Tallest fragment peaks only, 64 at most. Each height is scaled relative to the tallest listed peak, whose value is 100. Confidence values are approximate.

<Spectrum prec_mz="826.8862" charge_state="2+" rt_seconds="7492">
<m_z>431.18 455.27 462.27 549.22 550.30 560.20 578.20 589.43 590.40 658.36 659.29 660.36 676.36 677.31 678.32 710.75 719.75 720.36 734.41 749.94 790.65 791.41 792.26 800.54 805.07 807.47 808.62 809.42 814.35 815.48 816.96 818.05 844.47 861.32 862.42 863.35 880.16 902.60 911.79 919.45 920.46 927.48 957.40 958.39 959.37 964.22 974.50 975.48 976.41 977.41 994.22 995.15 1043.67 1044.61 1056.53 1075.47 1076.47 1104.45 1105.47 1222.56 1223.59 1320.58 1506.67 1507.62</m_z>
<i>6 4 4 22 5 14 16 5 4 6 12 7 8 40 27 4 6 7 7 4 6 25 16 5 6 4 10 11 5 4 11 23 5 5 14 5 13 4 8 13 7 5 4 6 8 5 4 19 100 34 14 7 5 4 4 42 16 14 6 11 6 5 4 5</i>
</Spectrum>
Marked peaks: 462.27 y4, 549.22 y5 +S, 678.32 y6 +E, 791.41 y7 +L, 919.45 y8 +Q, 976.41 y9 +G, 1075.47 y10 +V, 1222.56 y11 +F, 431.18 b4, 578.20 b5 +F, 677.31 b6 +V, 734.41 b7 +G, 862.42 b8 +Q, 975.48 b9 +L, 1104.45 b10 +E, 1320.58 b12 +SE, 1506.67 b14 +GE, 959.37 y9-NH3, 560.20 b5-H2O, 659.29 b6-H2O, 844.47 b8-H2O, 957.40 b9-H2O, 818.05 parent-H2O++, 792.26 y7 isotope, 863.35 b8 isotope, 920.46 y8 isotope, 977.41 y9 isotope, 1076.47 y10 isotope, 1105.47 b10 isotope, 1223.59 y11 isotope, 1507.62 b14 isotope
Candidate sequences:
* DVDTFVGQLESEGEK | 99%
Modified residues: none; Formula: C70H109N17O29; Cleavages seen: 10 of 14; Residues the ladder does not order: D1-T4, G13-E14

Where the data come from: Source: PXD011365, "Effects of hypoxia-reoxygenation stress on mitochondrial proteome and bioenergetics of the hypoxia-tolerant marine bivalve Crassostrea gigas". The sample is from Magallana gigas. Experimental condition: material: gill mitochondria; extract: phosphoprotein-enriched mitochondrial proteins. Proteins were proteolysed with trypsin. MS2 fragmentation method: CID. The fragment scans are low resolution (about ±0.5 m/z).